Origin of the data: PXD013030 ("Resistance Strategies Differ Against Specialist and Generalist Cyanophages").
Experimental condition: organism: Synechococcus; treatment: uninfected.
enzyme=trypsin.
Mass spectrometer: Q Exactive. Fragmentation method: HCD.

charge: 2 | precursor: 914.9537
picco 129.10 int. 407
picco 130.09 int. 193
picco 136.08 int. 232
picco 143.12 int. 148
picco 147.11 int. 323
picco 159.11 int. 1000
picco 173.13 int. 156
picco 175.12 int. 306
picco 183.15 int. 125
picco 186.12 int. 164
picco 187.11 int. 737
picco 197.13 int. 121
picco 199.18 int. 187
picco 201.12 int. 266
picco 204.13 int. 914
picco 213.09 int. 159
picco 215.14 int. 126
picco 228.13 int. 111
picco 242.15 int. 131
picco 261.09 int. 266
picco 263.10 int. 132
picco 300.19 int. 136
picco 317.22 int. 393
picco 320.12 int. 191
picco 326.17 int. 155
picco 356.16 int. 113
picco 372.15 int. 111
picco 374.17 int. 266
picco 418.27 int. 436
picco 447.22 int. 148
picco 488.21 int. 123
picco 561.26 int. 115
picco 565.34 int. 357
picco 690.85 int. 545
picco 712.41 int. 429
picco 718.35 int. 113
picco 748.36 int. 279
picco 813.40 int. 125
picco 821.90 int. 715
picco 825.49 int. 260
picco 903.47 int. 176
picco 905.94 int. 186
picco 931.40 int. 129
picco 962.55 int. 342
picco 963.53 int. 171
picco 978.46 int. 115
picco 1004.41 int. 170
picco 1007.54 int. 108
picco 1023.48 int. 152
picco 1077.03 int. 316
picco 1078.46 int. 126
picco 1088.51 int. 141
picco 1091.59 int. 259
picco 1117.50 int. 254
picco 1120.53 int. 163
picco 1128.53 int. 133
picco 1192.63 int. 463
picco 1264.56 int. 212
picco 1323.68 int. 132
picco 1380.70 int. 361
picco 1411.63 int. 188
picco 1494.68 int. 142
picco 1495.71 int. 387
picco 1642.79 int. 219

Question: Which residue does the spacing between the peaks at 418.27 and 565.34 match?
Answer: A difference of 147.07 is observed; it matches phenylalanine (F), residue mass 147.07.

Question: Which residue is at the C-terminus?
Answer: Lysine (K)

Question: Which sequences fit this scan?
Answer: SVFDGMTEHLFFTLGK 0.99

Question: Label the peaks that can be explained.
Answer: 159.11 = a2, 204.13 = y2, 187.11 = b2, 821.90 = y14^2+, 690.85 = y12^2+, 1192.63 = y10, 418.27 = y4, 712.41 = y6, 129.10 = y1-H2O, 317.22 = y3, 1495.71 = y13, 1380.70 = y12, 565.34 = y5, 962.55 = y8, 147.11 = y1, 748.36 = y13^2+, 825.49 = y7, 1091.59 = y9, 1117.50 = b10, 1642.79 = y14, 1264.56 = b11, 130.09 = y1-NH3, 320.12 = internal FDG, 1411.63 = b12, 905.94 = precursor-H2O^2+, 1004.41 = b9, 186.12 = y2-H2O, 1494.68 = b13-H2O, 300.19 = y3-NH3, 263.10 = internal FD, 1323.68 = y11, 215.14 = internal TL, 813.40 = b14^2+, 488.21 = b5-H2O, 197.13 = internal TL-H2O

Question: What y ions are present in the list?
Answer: y1, y2, y3, y4, y5, y6, y7, y8, y9, y10, y11, y12, y13 and y14.

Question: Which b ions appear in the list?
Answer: b2, b9, b10, b11, b12 and b14.